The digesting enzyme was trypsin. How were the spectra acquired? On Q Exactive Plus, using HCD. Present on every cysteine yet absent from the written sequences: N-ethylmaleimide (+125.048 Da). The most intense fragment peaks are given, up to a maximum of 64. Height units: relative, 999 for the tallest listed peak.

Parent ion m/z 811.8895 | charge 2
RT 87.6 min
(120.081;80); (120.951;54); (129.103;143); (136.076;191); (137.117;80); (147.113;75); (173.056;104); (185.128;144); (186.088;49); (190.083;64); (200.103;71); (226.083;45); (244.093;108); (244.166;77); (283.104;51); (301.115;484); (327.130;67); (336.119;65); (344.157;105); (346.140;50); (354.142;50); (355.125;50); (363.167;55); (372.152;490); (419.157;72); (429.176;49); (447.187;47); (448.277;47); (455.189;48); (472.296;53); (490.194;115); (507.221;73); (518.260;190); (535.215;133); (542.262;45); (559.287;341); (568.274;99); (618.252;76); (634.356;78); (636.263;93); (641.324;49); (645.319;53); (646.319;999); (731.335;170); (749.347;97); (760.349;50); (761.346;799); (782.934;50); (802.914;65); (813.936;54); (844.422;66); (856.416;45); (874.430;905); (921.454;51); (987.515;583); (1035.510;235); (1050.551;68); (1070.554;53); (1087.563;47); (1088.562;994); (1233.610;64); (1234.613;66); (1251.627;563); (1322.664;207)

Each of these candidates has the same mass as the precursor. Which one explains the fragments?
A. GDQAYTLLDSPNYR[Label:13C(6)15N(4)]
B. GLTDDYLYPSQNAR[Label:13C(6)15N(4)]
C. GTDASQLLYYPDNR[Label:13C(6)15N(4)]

Best fit: A
Looking at matched b and y ions, we get 15 for A, 1 for B and 1 for C.

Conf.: firm
Peak assignments: 136.076 is Imm-Y, 173.056 is b2, 185.128 is y1, 200.103 is int(QA), 244.093 is int(DQ), 283.104 is b3-H2O, 301.115 is b3, 344.157 is a4, 354.142 is b4-H2O, 355.125 is b4-NH3, 363.167 is int(QAY), 372.152 is b4, 507.221 is a5, 535.215 is b5, 542.262 is y4-NH3, 559.287 is y4, 618.252 is b6-H2O, 636.263 is b6, 646.319 is y5, 731.335 is b7-H2O, 749.347 is b7, 761.346 is y6, 844.422 is b8-H2O, 856.416 is y7-H2O, 874.430 is y7, 987.515 is y8, 1070.554 is y9-H2O, 1088.562 is y9, 1233.610 is y10-H2O, 1234.613 is y10-H2O iso1, 1251.627 is y10, 1322.664 is y11